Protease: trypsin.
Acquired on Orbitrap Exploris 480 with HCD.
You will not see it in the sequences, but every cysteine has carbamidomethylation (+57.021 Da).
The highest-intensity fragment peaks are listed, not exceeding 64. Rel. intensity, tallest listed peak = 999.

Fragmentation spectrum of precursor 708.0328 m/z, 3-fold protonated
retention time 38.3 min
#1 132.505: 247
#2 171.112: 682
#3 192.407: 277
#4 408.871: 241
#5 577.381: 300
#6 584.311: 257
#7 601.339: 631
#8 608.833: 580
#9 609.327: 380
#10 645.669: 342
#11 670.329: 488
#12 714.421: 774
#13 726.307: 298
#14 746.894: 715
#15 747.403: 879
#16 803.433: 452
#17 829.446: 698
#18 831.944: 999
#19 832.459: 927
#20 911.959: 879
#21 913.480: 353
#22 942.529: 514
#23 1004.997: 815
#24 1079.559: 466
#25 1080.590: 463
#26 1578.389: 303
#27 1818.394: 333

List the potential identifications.
1. LGECGIYLHHIDLGGGVGVR [99%]

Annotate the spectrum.
171.112: b2; 584.311: y7-NH3; 601.339: y7; 608.833: y12(2+); 670.329: y19(3+); 714.421: y8; 746.894: y14(2+); 803.433: y15(2+); 829.446: y9; 831.944: y16(2+); 911.959: y17(2+); 942.529: y10; 1004.997: y19(2+)